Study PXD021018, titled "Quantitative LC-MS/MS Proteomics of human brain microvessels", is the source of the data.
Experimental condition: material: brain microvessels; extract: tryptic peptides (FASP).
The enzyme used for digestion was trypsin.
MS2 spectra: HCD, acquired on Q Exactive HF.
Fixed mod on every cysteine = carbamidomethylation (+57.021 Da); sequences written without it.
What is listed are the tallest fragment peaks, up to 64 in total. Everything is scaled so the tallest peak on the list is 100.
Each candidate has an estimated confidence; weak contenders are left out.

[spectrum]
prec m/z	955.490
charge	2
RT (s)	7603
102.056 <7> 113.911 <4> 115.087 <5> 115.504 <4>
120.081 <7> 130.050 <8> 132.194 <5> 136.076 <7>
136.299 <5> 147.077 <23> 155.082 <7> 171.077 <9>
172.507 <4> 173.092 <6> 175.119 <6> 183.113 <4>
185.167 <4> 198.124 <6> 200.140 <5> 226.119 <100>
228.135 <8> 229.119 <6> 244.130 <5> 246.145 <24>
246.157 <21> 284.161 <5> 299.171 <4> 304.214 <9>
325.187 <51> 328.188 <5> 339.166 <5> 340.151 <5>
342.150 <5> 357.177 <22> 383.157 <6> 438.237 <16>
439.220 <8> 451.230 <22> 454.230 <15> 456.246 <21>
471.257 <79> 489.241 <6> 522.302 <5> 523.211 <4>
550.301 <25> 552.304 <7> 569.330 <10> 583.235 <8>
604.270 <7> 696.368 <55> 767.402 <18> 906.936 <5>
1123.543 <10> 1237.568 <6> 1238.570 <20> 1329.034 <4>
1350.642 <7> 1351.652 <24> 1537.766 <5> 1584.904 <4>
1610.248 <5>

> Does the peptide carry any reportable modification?
No reportable modification.

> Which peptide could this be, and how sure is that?
QVEVIVDTGAMAPGAPQVQ - very high

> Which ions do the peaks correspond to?
immonium E 102.06, y1-NH3 130.05, y1 147.08, int(PG) 155.08, int(PQ-CO) 198.12, a2 200.14, int(PQ) 226.12, b2 228.14, y2-NH3 229.12, y2 246.15, int(PQV) 325.19, int(VEV) 328.19, b3-H2O 339.17, b3-NH3 340.15, b3 357.18, b4-H2O 438.24, b4-NH3 439.22, int(PGAPQ) 451.23, y4-NH3 454.23, b4 456.25, y4 471.26, int(PGAPQV) 550.30, b5-NH3 552.30, b5 569.33, y7 696.37, y8 767.40, b14-NH3 1351.65

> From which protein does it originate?
Basement membrane-specific heparan sulfate proteoglycan core protein (HSPG2, P98160), residues 3197 to 3215.

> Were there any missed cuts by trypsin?
None.

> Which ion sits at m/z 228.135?
The m/z 228.135 peak is b2, meaning the first 2 residues (QV), charge 1+.